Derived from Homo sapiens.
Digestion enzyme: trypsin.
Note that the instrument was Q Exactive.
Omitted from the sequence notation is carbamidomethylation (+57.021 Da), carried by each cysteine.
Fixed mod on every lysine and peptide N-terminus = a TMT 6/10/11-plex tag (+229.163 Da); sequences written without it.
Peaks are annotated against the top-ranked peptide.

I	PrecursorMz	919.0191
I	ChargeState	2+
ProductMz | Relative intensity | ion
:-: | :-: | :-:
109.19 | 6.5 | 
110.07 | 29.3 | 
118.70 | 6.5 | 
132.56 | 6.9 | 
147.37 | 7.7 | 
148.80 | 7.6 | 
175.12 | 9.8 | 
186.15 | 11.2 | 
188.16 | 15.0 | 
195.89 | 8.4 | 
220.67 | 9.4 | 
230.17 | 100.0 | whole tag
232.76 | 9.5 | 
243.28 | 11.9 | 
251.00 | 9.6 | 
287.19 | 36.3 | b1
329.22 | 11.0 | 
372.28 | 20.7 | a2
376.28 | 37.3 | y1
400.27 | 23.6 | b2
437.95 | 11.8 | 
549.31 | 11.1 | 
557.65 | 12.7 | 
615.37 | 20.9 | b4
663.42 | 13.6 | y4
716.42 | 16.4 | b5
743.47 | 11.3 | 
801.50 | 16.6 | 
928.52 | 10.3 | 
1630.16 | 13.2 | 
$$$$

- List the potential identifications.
  GITNTLEESSSLK (confident, 99%)

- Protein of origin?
  DNA excision repair protein ERCC-5 (ERCC5, P28715), residues 1059 to 1071.

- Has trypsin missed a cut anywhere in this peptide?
  No missed cleavages.

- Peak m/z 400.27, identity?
  The ion at m/z 400.27 is b2, corresponding to the first 2 residues (GI), charge 1+.